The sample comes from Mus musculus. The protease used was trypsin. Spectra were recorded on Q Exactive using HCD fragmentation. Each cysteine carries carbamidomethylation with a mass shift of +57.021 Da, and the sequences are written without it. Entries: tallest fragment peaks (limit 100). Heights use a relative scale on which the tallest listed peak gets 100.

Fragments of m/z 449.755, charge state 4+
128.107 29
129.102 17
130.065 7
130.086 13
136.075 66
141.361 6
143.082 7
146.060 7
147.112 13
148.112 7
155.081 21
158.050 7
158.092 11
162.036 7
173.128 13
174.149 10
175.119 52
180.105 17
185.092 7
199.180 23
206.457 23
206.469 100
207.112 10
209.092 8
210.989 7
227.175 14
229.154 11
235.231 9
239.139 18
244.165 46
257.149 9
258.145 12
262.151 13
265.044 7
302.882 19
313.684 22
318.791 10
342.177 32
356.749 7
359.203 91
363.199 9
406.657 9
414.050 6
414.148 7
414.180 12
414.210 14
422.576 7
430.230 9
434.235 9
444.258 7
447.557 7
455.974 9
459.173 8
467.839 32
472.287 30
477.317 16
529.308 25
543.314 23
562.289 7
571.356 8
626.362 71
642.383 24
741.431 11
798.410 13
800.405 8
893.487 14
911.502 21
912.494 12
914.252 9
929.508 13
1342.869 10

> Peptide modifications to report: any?
Nope.

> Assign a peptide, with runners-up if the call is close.
LLIHYTSTLQPGIPSR [99%]

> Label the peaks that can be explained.
m/z 136.075: Imm-Y
m/z 155.081: internal-PG
m/z 158.092: y1-NH3
m/z 175.119: y1
m/z 180.105: y3 2+
m/z 185.092: internal-PS
m/z 199.180: a2
m/z 227.175: b2
m/z 262.151: y2
m/z 313.684: y6 2+
m/z 342.177: y3-NH3
m/z 359.203: y3
m/z 414.210: internal-IHY
m/z 430.230: internal-STLQ
m/z 472.287: y4
m/z 477.317: b4
m/z 529.308: y5
m/z 626.362: y6
m/z 741.431: b6
m/z 911.502: b8-H2O
m/z 929.508: b8